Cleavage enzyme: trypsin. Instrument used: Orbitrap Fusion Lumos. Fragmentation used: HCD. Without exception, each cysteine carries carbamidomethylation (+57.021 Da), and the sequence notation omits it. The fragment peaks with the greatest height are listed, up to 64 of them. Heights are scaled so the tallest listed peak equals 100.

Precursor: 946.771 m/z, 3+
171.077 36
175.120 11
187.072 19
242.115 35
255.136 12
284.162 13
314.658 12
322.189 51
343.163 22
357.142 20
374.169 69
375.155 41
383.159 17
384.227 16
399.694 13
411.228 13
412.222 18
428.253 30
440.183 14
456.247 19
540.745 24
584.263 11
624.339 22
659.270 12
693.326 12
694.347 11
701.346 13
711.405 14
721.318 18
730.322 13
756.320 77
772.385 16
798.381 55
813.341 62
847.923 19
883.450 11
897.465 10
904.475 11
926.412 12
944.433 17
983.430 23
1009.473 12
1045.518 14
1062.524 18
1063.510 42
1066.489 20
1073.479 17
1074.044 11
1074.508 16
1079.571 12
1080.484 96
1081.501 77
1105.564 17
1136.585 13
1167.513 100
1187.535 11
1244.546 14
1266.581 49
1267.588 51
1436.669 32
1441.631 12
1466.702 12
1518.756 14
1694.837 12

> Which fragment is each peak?
175.120 y(1) | 242.115 internal-SPG | 284.162 internal-VSP | 322.189 y(2) | 428.253 internal-QSLV | 540.745 y(9)^2 | 584.263 y(10)^2 | 701.346 b(6) | 721.318 b(15)-H2O^2 | 730.322 b(15)^2 | 772.385 b(7) | 926.412 y(7) | 944.433 b(9) | 983.430 y(8) | 1073.479 b(10) | 1080.484 y(9) | 1167.513 y(10) | 1244.546 b(13) | 1266.581 y(11) | 1267.588 y(11) isotope | 1441.631 b(15)-H2O | 1466.702 y(13)

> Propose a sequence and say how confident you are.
{"FLMHTAAGDEGGGQSLVSPGSCLEDFR": "99%"}

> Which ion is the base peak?
What appears at m/z 1167.513 is y(10), namely the last 10 residues (SPGSCLEDFR), charge 1+.

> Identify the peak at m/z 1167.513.
The ion y(10) accounts for m/z 1167.513: the last 10 residues (SPGSCLEDFR), charge 1+.

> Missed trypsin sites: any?
Missed cleavages: none.

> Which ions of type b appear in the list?
b6, b7, b9, b10, b13 and b15.